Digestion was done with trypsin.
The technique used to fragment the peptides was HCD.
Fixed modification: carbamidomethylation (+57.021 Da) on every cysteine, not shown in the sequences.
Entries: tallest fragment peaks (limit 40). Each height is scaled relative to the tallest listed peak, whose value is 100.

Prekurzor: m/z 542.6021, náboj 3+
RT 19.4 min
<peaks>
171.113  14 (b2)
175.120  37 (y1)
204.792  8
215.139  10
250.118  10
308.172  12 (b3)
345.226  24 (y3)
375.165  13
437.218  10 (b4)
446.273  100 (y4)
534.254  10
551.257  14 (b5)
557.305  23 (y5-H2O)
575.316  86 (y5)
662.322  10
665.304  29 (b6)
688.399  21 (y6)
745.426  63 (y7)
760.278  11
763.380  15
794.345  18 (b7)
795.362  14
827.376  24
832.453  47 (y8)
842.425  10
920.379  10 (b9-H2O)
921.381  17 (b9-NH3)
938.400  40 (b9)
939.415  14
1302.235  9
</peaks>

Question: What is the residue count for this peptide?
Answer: 15 residues.

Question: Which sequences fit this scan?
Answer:
1) GLHENNESGLETAVR (prob. 99%)

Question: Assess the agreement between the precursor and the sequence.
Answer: Calculation gives m/z 542.6008, hence an error of +2.4 ppm.

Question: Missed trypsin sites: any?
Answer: None were missed.